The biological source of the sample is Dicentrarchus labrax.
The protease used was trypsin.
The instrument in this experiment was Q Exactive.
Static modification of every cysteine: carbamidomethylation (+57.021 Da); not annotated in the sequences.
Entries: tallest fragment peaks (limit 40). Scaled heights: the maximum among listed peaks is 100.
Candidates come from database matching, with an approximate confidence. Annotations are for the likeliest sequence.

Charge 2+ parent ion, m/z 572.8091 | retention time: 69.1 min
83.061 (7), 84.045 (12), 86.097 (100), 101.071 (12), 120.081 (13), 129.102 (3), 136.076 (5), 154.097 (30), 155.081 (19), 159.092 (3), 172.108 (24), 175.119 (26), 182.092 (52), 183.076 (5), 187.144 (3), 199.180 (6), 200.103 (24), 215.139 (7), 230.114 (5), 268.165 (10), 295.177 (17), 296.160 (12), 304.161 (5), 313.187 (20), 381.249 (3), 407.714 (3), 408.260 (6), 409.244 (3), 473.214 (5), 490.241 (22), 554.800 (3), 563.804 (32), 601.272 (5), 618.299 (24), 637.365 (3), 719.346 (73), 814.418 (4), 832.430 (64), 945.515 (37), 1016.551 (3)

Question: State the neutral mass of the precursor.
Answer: Applying (m/z − 1.00728) × 2 yields 1143.604 Da.

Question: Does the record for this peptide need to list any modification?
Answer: No, none.

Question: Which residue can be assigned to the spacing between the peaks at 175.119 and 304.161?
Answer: Observed 129.042, residue mass 129.043, matched to glutamate (E).

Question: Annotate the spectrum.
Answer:
immonium E-H2O 84.045
immonium L/I 86.097
a1+ 101.071
immonium W 159.092
a2+ 172.108
y1+ 175.119
b2-H2O+ 182.092
b2-NH3+ 183.076
int LT-CO 187.144
b2+ 200.103
int LT 215.139
int TQ 230.114
b3-H2O+ 295.177
b3-NH3+ 296.160
y2+ 304.161
b3+ 313.187
y6-H2O++ 407.714
b4-H2O+ 408.260
b4-NH3+ 409.244
y3-NH3+ 473.214
y3+ 490.241
prec-H2O++ 563.804
y4-NH3+ 601.272
y4+ 618.299
b6-H2O+ 637.365
y5+ 719.346
y6-H2O+ 814.418
y6+ 832.430
y7+ 945.515
y8+ 1016.551

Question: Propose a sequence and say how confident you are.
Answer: QAILTQWER
Match probability: 99%

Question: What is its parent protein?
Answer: Flavin-containing monooxygenase (LOC127350567, A0A8P4G5U3), residues 510 to 518; it is shared, with other genes numbering 4.

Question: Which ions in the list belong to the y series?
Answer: y1, y2, y3, y4, y5, y6, y7 and y8.

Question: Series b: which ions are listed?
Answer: b2 and b3.

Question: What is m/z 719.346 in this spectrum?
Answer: The ion y5+ accounts for m/z 719.346: the last 5 residues (TQWER), charge 1+.